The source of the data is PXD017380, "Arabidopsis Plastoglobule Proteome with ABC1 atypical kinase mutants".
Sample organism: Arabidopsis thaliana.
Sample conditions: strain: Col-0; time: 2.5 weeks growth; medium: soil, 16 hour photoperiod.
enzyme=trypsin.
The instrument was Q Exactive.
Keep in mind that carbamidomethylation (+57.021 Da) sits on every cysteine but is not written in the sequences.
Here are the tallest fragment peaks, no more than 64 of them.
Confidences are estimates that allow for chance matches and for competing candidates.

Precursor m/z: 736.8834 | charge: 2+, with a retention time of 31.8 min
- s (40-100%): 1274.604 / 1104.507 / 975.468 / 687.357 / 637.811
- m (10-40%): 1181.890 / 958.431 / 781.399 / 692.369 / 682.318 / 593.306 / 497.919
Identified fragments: 682.318 [y5]; 781.399 [y6]; 975.468 [y8]; 1104.507 [y9]; 1274.604 [y11]; 637.811 [y11++]; 692.369 [b7]; 958.431 [y8-NH3]
Potential peptides:
- VVGLEGHVMEQFK 99%
Monoisotopic mass: 1471.7493 Da
Precursor mass error: +2.0 ppm
Neutral mass: 1471.752 Da
Stretches of unproven order: G3-L4, G6-H7, M9-K13